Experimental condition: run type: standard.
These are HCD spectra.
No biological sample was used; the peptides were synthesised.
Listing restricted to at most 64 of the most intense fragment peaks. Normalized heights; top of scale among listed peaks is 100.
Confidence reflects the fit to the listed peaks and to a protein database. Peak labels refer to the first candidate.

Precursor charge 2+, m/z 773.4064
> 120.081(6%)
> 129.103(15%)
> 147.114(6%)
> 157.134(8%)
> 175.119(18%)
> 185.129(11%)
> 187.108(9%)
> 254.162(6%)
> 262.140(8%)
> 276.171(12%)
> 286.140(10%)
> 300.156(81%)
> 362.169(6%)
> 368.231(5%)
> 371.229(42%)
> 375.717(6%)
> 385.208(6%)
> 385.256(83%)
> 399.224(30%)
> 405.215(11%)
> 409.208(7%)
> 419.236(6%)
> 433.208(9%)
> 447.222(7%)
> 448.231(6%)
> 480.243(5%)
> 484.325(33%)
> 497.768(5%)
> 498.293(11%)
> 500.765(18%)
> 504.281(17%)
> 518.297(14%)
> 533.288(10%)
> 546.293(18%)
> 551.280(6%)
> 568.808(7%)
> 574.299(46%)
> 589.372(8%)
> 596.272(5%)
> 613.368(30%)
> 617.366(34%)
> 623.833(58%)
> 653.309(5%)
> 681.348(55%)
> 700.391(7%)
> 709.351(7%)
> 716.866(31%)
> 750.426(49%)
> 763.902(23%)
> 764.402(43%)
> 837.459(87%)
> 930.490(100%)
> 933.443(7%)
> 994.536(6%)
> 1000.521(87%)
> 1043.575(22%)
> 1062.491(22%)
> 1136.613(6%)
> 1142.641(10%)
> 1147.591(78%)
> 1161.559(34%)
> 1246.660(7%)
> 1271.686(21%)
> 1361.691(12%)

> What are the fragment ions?
120.081 = imm(F), 157.134 = a2, 175.119 = y1, 185.129 = b2, 286.140 = int ADV, 300.156 = b3, 362.169 = int DVF, 368.231 = y3-NH3, 371.229 = a4, 375.717 = y6++, 385.256 = y3, 399.224 = b4, 419.236 = y7++, 433.208 = int ADVF, 484.325 = y4, 500.765 = y8++, 518.297 = a5, 546.293 = b5, 574.299 = y9++, 613.368 = y5, 623.833 = y10++, 681.348 = y11++, 709.351 = b6, 716.866 = y12++, 750.426 = y6, 764.402 = precursor-H2O++, 837.459 = y7, 933.443 = b8, 1000.521 = y8, 1062.491 = b9, 1147.591 = y9, 1161.559 = b10, 1246.660 = y10, 1361.691 = y11

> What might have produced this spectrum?
- LADVFYSHEVPLR (prob. 99%)

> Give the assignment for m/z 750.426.
mz=750.426; ion=y6; description=the last 6 residues (HEVPLR), charge 1+

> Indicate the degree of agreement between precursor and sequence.
A theoretical m/z of 773.4066 puts the error at -0.3 ppm.

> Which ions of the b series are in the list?
b2, b3, b4, b5, b6, b8, b9 and b10.